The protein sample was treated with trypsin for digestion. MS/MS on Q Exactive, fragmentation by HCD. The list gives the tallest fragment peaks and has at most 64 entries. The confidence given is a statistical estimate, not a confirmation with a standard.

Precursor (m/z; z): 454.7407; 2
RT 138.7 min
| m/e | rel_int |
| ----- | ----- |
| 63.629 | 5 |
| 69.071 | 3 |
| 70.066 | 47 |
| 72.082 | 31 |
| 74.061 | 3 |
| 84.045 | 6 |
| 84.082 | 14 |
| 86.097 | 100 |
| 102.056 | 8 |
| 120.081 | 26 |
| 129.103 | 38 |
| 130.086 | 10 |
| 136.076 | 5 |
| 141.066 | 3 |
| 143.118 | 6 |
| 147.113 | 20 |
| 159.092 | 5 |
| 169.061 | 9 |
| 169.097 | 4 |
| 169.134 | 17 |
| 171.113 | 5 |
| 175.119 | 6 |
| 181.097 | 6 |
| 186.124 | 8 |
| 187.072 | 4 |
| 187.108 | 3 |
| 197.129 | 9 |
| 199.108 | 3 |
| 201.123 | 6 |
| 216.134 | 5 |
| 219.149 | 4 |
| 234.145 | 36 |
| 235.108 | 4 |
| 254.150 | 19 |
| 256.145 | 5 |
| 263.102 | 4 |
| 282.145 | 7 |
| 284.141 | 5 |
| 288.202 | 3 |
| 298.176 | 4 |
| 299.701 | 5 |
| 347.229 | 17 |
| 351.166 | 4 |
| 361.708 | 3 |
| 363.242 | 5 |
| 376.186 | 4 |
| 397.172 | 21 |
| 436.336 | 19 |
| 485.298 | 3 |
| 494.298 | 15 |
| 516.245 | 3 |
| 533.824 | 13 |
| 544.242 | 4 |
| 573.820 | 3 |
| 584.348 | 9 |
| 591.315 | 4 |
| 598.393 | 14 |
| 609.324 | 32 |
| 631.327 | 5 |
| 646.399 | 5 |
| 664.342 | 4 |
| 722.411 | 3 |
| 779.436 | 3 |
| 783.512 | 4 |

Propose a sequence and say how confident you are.
EGIDFLSK - 99%

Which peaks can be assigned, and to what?
84.045 -> immonium E-H2O | 84.082 -> immonium K-NH3 | 86.097 -> immonium L/I | 102.056 -> a1 | 120.081 -> immonium F | 129.103 -> y1-H2O | 130.086 -> y1-NH3 | 143.118 -> internal GI-CO | 147.113 -> y1 | 169.061 -> b2-H2O | 171.113 -> internal GI | 187.072 -> b2 | 201.123 -> internal LS | 216.134 -> y2-H2O | 234.145 -> y2 | 235.108 -> internal DF-CO | 263.102 -> internal DF | 282.145 -> b3-H2O | 347.229 -> y3 | 361.708 -> y6 2+ | 376.186 -> internal IDF | 397.172 -> b4-H2O | 494.298 -> y4 | 544.242 -> b5-H2O | 591.315 -> y5-H2O | 609.324 -> y5 | 722.411 -> y6 | 779.436 -> y7